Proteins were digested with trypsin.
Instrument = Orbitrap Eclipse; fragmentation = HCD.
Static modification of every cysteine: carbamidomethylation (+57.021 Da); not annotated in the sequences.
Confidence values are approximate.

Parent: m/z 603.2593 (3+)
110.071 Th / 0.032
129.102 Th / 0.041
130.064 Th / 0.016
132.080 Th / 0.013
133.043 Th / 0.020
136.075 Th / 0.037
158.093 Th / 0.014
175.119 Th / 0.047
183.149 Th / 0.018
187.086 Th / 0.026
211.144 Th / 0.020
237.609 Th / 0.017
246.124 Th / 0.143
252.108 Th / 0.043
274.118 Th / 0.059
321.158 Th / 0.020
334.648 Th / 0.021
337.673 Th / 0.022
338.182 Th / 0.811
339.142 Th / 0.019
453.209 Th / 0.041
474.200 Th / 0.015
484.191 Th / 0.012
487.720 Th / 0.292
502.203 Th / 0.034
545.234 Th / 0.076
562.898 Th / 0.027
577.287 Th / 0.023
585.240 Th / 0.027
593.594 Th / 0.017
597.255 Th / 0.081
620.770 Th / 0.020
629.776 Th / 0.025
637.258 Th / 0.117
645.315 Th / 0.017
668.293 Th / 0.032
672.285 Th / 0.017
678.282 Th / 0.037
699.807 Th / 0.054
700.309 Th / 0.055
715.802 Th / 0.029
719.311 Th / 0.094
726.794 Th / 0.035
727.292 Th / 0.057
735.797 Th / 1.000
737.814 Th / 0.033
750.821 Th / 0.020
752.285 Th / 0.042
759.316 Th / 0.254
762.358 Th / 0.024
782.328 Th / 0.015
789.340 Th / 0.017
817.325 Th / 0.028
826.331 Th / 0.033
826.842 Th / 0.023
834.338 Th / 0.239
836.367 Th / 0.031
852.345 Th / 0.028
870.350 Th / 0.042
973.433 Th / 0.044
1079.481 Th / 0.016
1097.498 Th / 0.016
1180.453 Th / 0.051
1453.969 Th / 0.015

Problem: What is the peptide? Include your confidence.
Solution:
1. SWSSRDDYSRDDYR, 99%

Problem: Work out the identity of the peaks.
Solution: y1 +R (175.119), y2 +Y (338.182), y3 +D (453.209), y7++ (487.720), y8++ +D (545.234), b2 +SW (274.118), b6 (719.311), b7 +D (834.338), b10++ +YSR (620.770), b11++ +D (678.282), b12++ +D (735.797), b13++ +Y (817.325), y1-NH3 (158.093), y2-NH3 (321.158), y10-NH3++ (672.285), y11-NH3++ (715.802), y12-NH3++ (759.316), b12-H2O++ (726.794), a2 (246.124), p-H2O+++ (597.255), Y immonium (136.075), b12-H2O++ 13C (727.292)